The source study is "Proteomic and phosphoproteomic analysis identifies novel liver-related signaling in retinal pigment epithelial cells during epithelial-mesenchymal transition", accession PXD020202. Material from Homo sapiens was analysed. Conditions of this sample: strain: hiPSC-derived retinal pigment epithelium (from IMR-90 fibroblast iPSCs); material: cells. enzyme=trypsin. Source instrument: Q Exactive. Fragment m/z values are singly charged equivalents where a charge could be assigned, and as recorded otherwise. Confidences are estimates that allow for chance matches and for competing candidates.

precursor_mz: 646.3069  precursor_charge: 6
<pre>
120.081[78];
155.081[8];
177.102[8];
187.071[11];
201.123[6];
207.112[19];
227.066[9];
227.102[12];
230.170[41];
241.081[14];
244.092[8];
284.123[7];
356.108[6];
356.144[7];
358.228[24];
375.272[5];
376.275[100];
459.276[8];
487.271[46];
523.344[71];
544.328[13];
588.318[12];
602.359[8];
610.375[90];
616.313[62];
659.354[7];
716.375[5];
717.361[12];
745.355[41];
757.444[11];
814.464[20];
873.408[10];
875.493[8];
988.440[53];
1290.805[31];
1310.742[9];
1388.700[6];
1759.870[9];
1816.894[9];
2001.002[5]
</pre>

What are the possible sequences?
(+229.16)-QEEEQDLDGEK(+229.16)GPSSEGPEEEDGEGFSFK(+229.16) (almost certain, 99%)

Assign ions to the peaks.
120.081: F immonium
155.081: internal GP
187.071: internal GE
227.102: internal PE
230.170: cleaved tag
244.092: internal QD
284.123: internal EGP
356.144: internal PEE
358.228: b1
376.275: y1
459.276: a2
487.271: b2
523.344: y2
544.328: internal GEK(+229.16)
588.318: a3
610.375: y3
616.313: b3
659.354: internal DGEK(+229.16)
717.361: a4
745.355: b4
757.444: y4
814.464: y5
873.408: b5
988.440: b6
1759.870: b11
1816.894: b12

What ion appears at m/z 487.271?
At m/z 487.271 the ion is b2, which denotes the first 2 residues (QE), charge 1+.

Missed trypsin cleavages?
Missed cleavages: 1; C-terminal to K11.

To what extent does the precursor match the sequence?
The deviation from the calculated m/z of 646.3073 is -0.7 ppm.